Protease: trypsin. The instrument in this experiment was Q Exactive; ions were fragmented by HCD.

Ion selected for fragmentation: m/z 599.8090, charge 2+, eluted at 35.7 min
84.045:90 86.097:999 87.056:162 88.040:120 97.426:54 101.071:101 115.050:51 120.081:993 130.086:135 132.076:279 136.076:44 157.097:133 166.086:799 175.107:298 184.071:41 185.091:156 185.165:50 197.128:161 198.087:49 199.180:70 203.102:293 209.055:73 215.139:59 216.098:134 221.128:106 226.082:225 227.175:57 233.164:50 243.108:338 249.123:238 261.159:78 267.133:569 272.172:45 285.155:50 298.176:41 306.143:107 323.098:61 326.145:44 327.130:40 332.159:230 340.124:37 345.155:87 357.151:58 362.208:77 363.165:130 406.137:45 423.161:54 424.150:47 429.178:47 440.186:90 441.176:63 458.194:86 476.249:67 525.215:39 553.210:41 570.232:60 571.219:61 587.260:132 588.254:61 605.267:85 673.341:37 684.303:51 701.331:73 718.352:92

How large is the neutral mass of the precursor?
Evaluating 2 × (m/z − 1.00728) gives 1197.603 Da.

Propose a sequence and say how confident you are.
NQNTFLLTTF
Match probability: 0.99

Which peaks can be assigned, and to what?
imm(Q-NH3) at 84.045, imm(L/I) at 86.097, a_1 at 87.056, imm(Q) at 101.071, imm(F) at 120.081, y_1 at 166.086, internal-TT-CO at 175.107, internal-TT-H2O at 185.091, internal-LT-H2O at 197.128, internal-NT-H2O at 198.087, internal-LL-CO at 199.180, internal-TT at 203.102, internal-LT at 215.139, internal-NT at 216.098, b_2-NH3 at 226.082, internal-LL at 227.175, internal-FL-CO at 233.164, b_2 at 243.108, y_2-H2O at 249.123, internal-FL at 261.159, y_2 at 267.133, b_3-NH3 at 340.124, internal-NTF-H2O at 345.155, b_3 at 357.151, internal-TFL at 362.208, internal-NTF at 363.165, b_4-H2O at 440.186, b_4-NH3 at 441.176, b_4 at 458.194, internal-NTFL at 476.249, b_5-H2O at 587.260, b_5 at 605.267, b_6 at 718.352

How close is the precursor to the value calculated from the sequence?
The m/z calculates to 599.8088, so the error is +0.4 ppm.

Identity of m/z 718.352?
It is b_6 at m/z 718.352: the first 6 residues (NQNTFL), charge 1+.

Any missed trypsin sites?
There are none.